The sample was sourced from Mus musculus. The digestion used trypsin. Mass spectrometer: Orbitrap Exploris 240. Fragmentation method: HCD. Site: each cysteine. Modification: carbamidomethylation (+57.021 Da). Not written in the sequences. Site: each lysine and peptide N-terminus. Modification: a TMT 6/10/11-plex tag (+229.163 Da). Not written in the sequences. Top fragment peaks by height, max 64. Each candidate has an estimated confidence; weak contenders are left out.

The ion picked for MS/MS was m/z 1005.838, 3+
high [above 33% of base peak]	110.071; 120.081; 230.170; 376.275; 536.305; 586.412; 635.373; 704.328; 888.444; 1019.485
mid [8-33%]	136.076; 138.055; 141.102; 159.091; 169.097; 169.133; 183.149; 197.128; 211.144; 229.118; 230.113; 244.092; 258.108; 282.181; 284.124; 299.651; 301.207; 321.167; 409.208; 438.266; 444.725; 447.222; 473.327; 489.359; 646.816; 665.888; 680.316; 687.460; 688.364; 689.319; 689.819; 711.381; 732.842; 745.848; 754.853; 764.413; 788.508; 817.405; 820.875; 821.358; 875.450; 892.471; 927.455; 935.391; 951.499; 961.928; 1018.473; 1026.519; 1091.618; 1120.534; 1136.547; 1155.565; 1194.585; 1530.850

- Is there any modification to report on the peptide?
  None to report.

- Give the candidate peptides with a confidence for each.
  #1 AQMQEAMTQEVSDVFSDTTTPIK 99%

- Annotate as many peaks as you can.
  y1 (376.275), y2 (489.359), y3 (586.412), y4 (687.460), y5 (788.508), y8 (1091.618), b1 (301.207), b4 (688.364), b5 (817.405), b6 (888.444), b7 (1019.485), b8 (1120.534), y14-H2O 2+ (875.450), y19-H2O 2+ (1155.565), F immonium (120.081), cleaved tag (230.170)